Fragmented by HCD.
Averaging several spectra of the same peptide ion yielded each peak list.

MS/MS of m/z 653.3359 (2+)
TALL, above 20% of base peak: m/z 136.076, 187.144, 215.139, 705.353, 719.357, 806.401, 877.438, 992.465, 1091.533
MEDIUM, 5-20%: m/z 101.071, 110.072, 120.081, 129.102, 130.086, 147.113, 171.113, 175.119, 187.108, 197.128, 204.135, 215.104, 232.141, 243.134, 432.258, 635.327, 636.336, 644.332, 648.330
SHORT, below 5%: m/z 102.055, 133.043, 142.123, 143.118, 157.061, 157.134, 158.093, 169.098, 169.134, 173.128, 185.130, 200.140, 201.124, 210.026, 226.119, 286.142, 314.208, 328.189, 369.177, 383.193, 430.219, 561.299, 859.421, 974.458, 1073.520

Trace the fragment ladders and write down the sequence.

From precursor m/z 653.3359 and charge 2+, the neutral mass comes to 1304.657 Da.

From the C-terminus, the y series, with water plus one proton (19.018) as its origin:
y1 175.119: +156.101 = R
y2 232.141: +57.022 = G
y4 432.258: +200.117 = a gap (could be L/I + S, or T + V, in either order)
y5 561.299: +129.041 = E
y6 648.330: +87.031 = S
y7 705.353: +57.023 = G
y8 806.401: +101.048 = T
y9 877.438: +71.037 = A
y10 992.465: +115.027 = D
y11 1091.533: +99.068 = V
How far from the last y ion to MH+? 214.13 = a gap (could be L/I + T, in either order)

b ions read from the N-terminal end; the starting point is a proton (1.007):
b2 215.139: +214.132 = a gap (could be L/I + T, in either order)
b3 314.208: +99.069 = V

Putting the steps together: [214.132]VDATGSE[200.117]GR. This is not a full sequence.

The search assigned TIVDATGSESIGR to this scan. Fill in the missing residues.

The gap of 214.132 is TI, calculated 214.132.
The gap of 200.117 is SI, calculated 200.116.
Calculated mass 1304.657 Da; observed 1304.657 Da.

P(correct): 0.99
Assignments:
mz,ion
102.06,Imm-E
143.12,int(IG-CO)
158.09,y1-NH3
171.11,int(IG)
173.13,int(SI-CO)
175.12,y1
187.11,int(VD-CO)
187.14,a2
197.13,b2-H2O
201.12,int(SI)
215.10,int(VD)
215.14,b2
232.14,y2
286.14,int(VDA)
314.21,b3
328.19,int(IVD)
430.22,y9-H2O²⁺
432.26,y4
561.30,y5
644.33,precursor-H2O²⁺
648.33,y6
705.35,y7
806.40,y8
859.42,y9-H2O
877.44,y9
974.46,y10-H2O
992.47,y10
1073.52,y11-H2O
1091.53,y11